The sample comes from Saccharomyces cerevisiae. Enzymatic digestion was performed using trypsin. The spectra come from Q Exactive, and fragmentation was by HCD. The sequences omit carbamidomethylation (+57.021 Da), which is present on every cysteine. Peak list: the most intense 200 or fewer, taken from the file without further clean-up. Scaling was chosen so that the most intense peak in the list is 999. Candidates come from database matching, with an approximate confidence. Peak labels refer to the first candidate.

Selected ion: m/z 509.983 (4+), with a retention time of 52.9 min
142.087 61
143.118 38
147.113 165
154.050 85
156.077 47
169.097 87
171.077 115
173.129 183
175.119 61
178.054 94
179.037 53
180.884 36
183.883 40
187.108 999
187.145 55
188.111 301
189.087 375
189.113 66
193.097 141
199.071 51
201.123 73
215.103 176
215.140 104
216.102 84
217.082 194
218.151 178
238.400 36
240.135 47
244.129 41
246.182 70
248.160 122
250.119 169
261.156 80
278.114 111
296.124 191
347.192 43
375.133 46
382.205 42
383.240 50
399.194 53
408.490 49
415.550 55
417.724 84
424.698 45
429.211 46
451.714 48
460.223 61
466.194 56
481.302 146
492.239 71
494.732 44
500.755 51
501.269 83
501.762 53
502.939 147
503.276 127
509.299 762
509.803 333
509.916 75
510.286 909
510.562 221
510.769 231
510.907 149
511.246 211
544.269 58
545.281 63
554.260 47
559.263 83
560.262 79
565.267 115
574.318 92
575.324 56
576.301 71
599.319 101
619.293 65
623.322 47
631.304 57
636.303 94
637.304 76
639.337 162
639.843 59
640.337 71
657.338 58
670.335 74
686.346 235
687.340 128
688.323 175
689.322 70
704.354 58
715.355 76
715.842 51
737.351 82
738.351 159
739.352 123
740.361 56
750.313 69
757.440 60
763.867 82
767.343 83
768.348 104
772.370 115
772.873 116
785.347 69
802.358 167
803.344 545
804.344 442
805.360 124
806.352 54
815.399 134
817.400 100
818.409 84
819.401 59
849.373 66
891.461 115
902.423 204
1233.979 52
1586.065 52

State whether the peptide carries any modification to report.
None to report.

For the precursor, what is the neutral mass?
Mass (neutral) 2035.903 Da, computed as (m/z − 1.00728) × 4.

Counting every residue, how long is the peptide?
Residue count: 18.

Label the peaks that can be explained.
147.113 y1; 246.182 y2; 383.240 y3; 599.319 y5; 686.346 y6; 815.399 y7; 902.423 y8; 451.714 y8++; 715.355 y13++; 772.370 y14++; 217.082 b2; 399.194 y7-H2O++; 492.239 y9-H2O++; 763.867 y14-NH3++; 199.071 b2-H2O; 189.087 a2; 429.211 int(NADK); 772.873 y14++ isotope

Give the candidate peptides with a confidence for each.
1) SENYNADKNVSESSEHVK | near certain

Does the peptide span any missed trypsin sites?
1 left uncut: after K8.